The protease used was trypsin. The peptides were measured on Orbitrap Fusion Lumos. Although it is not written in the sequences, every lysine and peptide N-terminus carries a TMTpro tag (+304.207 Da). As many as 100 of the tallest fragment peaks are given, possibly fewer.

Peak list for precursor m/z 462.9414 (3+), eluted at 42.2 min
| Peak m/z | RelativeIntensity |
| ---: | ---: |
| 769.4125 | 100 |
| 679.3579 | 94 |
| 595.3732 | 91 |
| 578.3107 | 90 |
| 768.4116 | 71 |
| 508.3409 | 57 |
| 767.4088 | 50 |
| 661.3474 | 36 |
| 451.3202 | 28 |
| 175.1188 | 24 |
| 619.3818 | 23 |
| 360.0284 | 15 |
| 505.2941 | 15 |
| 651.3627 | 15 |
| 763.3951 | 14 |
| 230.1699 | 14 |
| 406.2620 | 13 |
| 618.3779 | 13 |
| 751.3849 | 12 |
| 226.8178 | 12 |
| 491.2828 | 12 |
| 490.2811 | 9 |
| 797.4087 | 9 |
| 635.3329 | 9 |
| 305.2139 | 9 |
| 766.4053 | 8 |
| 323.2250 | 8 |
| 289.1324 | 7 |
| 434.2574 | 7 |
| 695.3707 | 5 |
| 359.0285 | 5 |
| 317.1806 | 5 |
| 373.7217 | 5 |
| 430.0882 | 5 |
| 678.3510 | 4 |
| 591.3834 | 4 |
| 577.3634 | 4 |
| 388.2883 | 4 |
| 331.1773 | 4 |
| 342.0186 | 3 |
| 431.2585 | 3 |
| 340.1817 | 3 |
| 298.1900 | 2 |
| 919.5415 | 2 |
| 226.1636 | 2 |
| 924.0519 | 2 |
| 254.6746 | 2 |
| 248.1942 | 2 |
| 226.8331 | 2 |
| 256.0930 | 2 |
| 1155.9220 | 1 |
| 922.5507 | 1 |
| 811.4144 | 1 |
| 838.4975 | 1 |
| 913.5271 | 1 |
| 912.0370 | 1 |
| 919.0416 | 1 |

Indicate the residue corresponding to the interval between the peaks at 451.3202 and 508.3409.
A difference of 57.0207 is observed; it matches glycine (G), residue mass 57.0215.

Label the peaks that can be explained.
226.1636 y1++; 254.6746 y2++; 298.1900 y3++; 305.2139 cleaved tag; 406.2620 b1+; 451.3202 y1+; 491.2828 y7++; 508.3409 y2+; 577.3634 y3-H2O+; 578.3107 b3+; 595.3732 y3+; 651.3627 a4+; 661.3474 b4-H2O+; 679.3579 b4+

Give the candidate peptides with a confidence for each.
TGDTISGK
Posterior probability: 98%
Not ruled out: -

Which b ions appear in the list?
b1, b3 and b4.

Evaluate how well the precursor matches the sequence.
The expected m/z is 462.9410, making the error +0.9 ppm.